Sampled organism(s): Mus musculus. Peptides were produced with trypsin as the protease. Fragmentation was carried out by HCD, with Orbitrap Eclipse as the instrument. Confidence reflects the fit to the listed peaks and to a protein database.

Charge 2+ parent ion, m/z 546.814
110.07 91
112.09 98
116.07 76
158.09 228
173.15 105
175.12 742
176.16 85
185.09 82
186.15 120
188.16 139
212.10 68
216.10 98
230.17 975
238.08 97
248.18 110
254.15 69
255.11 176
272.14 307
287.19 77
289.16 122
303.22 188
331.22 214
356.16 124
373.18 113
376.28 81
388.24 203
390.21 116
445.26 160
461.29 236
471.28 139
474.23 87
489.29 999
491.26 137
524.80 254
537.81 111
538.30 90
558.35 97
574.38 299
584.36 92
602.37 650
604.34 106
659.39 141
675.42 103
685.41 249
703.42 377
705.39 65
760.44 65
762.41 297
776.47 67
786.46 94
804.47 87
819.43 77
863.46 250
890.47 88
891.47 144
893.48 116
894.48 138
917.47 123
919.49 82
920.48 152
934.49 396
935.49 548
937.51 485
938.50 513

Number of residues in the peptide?
Residues: 8.

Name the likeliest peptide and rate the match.
#1 (+229.16)-TGTLTTNR: near certain, 99%

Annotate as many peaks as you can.
b3 = 489.29; whole tag = 230.17; y1 = 175.12; b4 = 602.37; b5 = 703.42; y2-NH3 = 272.14; a4 = 574.38; y7 = 762.41; b5-H2O = 685.41; a3 = 461.29; y1-NH3 = 158.09; b1 = 331.22; b2 = 388.24; a1 = 303.22; b3-H2O = 471.28; y4 = 491.26; y2 = 289.16; y3 = 390.21; y3-NH3 = 373.18; p-H2O(2+) = 537.81; y5 = 604.34; a5 = 675.42; internal TN = 216.10; imm. R-NH3 = 112.09; b6-H2O = 786.46; b4-H2O = 584.36; p-NH3(2+) = 538.30; y4-NH3 = 474.23; b6 = 804.47; a6 = 776.47; y6 = 705.39

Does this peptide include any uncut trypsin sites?
No.

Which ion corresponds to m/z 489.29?
The identity of the m/z 489.29 peak is b3: the first 3 residues (TGT), charge 1+.

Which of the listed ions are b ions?
b1, b2, b3, b4, b5 and b6.